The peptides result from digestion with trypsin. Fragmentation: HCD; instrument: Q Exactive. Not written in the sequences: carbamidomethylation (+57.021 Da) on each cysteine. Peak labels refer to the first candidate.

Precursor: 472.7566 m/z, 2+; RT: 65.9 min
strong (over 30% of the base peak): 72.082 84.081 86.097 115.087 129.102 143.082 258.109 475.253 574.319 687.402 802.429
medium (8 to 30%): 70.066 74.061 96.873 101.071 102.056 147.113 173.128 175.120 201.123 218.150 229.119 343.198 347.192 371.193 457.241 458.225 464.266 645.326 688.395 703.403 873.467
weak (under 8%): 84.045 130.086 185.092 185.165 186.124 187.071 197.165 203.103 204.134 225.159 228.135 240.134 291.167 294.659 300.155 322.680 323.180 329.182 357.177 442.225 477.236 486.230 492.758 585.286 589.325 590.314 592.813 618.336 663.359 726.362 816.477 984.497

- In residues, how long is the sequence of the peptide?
  Peptide length = 9 residues.

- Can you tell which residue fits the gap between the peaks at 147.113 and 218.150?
  The two peaks differ by 71.037; this matches alanine (A), residue mass 71.037.

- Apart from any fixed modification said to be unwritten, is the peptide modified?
  No, none to report.

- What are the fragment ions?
  147.113	y1+ +K
218.150	y2+ +A
347.192	y3+ +E
475.253	y4+ +Q
574.319	y5+ +V
687.402	y6+ +L
802.429	y7+ +D
873.467	y8+ +A
143.082	b2+ +AA
258.109	b3+ +D
371.193	b4+ +L
129.102	y1-H2O+
130.086	y1-NH3+
201.123	y2-NH3+
329.182	y3-H2O+
457.241	y4-H2O+
458.225	y4-NH3+
115.087	a2+
343.198	a4+
187.071	internal AD
228.135	internal VQ
229.119	internal DL
300.155	internal ADL
357.177	internal VQE
72.082	imm. V
84.045	imm. E-H2O
84.081	imm. K-NH3
86.097	imm. L/I
101.071	imm. Q
102.056	imm. E

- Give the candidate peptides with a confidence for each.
  AADLVQEAK, 0.99
Probable second peptide in the scan: KLLIADSGK [z=2] - y2+ 204.134, y3+ 291.167, y6+ 590.314, y7+ 703.403, y8+ 816.477